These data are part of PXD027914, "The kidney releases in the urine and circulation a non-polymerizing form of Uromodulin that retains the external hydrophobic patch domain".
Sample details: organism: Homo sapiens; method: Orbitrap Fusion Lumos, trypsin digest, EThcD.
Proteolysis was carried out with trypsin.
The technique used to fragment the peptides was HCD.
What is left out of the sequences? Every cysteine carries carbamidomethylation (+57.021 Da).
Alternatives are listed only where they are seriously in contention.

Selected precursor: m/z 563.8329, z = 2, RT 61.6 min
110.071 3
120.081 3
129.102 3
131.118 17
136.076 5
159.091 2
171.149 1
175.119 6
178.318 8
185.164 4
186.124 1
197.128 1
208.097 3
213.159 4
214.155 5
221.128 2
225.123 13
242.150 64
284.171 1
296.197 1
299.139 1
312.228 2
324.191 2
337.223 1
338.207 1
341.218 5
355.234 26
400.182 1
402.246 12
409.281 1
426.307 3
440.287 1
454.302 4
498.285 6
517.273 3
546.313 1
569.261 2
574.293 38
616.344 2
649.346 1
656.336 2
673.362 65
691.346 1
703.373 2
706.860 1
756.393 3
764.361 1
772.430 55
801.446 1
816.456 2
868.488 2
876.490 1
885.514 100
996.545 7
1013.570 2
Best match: LQLVVGDQVR (secure, 99%)
PTMs: none
Elemental formula: C49H87N15O15
Monoisotopic mass: 1125.6506 Da
Share of listed intensity explained: 85%
Backbone bonds with an ion: 8 of 9
Stretches of unproven order: Q8-V9
Assigned peaks: 175.119 is y1, 402.246 is y3, 517.273 is y4, 574.293 is y5, 673.362 is y6, 772.430 is y7, 885.514 is y8, 1013.570 is y9, 242.150 is b2, 355.234 is b3, 454.302 is b4, 656.336 is y6-NH3, 868.488 is y8-NH3, 996.545 is y9-NH3, 498.285 is y9-H2O(2+), 225.123 is b2-NH3, 337.223 is b3-H2O, 338.207 is b3-NH3, 214.155 is a2, 426.307 is a4, 185.164 is int. LV-CO, 213.159 is int. LV, 312.228 is int. LVV, 341.218 is int. QLV, 400.182 is int. VGDQ, 440.287 is int. QLVV